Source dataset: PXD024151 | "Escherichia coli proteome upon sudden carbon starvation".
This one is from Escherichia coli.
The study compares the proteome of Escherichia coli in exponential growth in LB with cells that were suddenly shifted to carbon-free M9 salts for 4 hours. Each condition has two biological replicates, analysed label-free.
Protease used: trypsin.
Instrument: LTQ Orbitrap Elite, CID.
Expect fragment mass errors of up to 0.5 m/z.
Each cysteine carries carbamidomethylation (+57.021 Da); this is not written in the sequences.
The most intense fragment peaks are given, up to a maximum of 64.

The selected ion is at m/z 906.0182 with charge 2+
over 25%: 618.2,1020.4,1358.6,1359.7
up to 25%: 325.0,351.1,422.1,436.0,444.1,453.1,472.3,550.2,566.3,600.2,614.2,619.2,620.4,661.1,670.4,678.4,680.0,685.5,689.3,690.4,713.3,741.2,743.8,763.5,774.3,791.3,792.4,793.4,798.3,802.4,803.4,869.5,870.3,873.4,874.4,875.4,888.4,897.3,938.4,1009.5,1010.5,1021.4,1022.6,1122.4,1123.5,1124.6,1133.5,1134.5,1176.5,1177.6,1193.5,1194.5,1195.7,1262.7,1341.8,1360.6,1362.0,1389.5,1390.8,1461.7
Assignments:
mz,ion
351.1,y_3 +GFK
422.1,y_4 +A
618.2,y_6 +PV
689.3,y_7 +A
802.4,y_8 +L
873.4,y_9 +A
1020.4,y_10 +F
1133.5,y_11 +L
1358.6,y_13 +PQ
325.0,b_3 +[Gln->pyro-Glu]-QNV
453.1,b_4 +K
550.2,b_5 +P
791.3,b_7 +QL
938.4,b_8 +F
1009.5,b_9 +A
1122.4,b_10 +L
1193.5,b_11 +A
1389.5,b_13 +PV
600.2,y_6-H2O
436.0,b_4-NH3
774.3,b_7-NH3
1176.5,b_11-NH3
1262.7,a_12
619.2,y_6 M+1
690.4,y_7 M+1
792.4,b_7 M+1
803.4,y_8 M+1
874.4,y_9 M+1
1010.5,b_9 M+1
1021.4,y_10 M+1
1123.5,b_10 M+1
1134.5,y_11 M+1
1177.6,b_11-NH3 M+1
1194.5,b_11 M+1
1359.7,y_13 M+1
Peptide matches:
* [Gln->pyro-Glu]-QNVKPQLFALAPVAGFK, probability 0.99
Mods: cyclisation to pyroglutamate on the N-terminus; Elemental formula: C87H135N21O21; Calculated monoisotopic mass: 1810.0141 Da; Mass error: +4.3 ppm; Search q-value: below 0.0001; Order not fixed by the main ion series: Q1-V3, P12-V13, G15-K17